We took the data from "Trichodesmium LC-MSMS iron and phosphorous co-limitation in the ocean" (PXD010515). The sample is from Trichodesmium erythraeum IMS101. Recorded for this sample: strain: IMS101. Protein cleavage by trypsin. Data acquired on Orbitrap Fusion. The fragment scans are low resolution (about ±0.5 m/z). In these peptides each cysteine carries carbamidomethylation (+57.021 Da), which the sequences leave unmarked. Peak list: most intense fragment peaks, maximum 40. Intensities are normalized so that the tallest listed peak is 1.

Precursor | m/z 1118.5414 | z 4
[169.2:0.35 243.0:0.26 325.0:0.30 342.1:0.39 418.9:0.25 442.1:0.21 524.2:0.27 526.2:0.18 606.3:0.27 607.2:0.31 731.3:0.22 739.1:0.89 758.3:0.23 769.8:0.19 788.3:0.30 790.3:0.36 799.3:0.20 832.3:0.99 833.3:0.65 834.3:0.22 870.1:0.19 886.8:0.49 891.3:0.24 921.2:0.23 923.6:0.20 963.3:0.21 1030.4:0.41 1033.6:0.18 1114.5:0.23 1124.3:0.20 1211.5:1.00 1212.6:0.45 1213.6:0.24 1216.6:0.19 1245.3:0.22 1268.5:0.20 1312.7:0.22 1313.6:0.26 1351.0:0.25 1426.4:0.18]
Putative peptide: NQVTEGEYPVQQATYNDANGEYSLM(ox)LLNTPPGKPPIYNTK (0.90)
Molecular formula: C197H300N50O67S
Calculated monoisotopic mass: 4470.1326 Da
Mass error: +0.9 ppm
Share of listed intensity explained: 45%
Backbone bonds with an ion: 10 of 39
Protein match: Lipoprotein (Tery_0260, Q119T0)
Protein's organism: Trichodesmium erythraeum
Stretches of unproven order: N1-Q2, T4-E7, P9-Q11, A13-N28, P31-K33, P34-K40
Fragment matches: 832.3 -> y7; 1114.5 -> y10; 1211.5 -> y11; 606.3 -> y11^2+; 1312.7 -> y12; 1033.6 -> y28^3+; 243.0 -> b2; 342.1 -> b3; 758.3 -> b7; 921.2 -> b8; 1245.3 -> b11; 325.0 -> b3-NH3; 1426.4 -> y13 or b13-H2O; 833.3 -> y7 M+1; 1212.6 -> y11 M+1